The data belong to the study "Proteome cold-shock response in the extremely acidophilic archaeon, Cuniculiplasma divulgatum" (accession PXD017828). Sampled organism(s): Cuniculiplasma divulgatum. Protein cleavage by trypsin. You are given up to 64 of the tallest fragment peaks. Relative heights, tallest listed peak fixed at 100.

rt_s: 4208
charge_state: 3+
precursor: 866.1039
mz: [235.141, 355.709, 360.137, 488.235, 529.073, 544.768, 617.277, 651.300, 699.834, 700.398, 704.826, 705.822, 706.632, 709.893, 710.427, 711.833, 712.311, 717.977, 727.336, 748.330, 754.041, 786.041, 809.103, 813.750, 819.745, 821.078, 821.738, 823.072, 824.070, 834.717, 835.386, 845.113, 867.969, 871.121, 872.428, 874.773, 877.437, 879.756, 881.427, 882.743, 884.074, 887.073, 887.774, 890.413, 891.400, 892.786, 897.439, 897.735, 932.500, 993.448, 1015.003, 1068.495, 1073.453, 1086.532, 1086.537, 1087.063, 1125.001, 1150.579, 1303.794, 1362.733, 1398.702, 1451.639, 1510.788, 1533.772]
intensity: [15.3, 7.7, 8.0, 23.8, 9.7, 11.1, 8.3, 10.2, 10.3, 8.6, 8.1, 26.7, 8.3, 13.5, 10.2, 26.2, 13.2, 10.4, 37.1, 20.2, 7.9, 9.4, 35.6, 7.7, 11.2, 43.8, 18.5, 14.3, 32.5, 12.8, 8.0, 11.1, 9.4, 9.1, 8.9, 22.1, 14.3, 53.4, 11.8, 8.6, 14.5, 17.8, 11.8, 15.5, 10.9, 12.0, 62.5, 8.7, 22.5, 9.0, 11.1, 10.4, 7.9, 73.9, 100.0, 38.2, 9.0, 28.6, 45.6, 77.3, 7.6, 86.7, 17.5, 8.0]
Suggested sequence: LSQDEIGLNLNEAIPVISSDKPED
Estimated confidence: tentative
Measured neutral mass: 2595.290 Da
Peak assignments: 360.137 [y3+], 488.235 [y4+], 890.413 [y8+], 1086.532 [y10+], 1510.788 [b14+]